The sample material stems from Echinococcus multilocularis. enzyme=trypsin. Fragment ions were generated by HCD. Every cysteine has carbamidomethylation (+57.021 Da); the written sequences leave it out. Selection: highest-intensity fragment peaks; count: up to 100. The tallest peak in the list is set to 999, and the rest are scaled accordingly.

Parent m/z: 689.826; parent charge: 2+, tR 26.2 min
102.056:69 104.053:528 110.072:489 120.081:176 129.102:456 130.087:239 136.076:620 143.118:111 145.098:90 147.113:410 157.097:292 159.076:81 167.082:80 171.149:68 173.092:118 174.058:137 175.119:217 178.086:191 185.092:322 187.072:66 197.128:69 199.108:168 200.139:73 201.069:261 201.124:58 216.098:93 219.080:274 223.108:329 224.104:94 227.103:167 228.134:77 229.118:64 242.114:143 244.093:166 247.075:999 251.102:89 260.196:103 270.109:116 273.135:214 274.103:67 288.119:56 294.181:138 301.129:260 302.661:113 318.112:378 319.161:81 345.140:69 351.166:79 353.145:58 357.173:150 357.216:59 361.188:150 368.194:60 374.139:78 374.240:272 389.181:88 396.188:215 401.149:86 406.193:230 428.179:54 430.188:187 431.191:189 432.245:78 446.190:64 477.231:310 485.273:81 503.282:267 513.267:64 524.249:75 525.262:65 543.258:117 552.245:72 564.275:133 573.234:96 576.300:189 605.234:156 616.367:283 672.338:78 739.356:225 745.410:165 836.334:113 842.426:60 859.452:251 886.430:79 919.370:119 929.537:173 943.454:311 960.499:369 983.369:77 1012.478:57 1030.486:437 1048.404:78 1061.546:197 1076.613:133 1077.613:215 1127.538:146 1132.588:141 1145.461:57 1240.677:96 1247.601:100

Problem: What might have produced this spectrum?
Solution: MDATTNELENIK 90%

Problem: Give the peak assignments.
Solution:
  102.056 Imm-E
  104.053 Imm-M
  129.102 y(1)-H2O
  130.087 y(1)-NH3
  147.113 y(1)
  219.080 a(2)
  247.075 b(2)
  260.196 y(2)
  270.109 internal DAT-H2O
  288.119 internal DAT
  318.112 b(3)
  345.140 internal TNE
  357.216 y(3)-NH3
  374.240 y(3)
  401.149 b(4)-H2O
  446.190 internal TTNE
  485.273 y(4)-H2O
  503.282 y(4)
  616.367 y(5)
  745.410 y(6)
  842.426 y(7)-NH3
  859.452 y(7)
  960.499 y(8)
  1061.546 y(9)
  1132.588 y(10)
  1247.601 y(11)

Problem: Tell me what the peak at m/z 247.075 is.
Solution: The peak at m/z 247.075 is b(2): the first 2 residues (MD), charge 1+.

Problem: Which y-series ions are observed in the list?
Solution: y1, y2, y3, y4, y5, y6, y7, y8, y9, y10 and y11.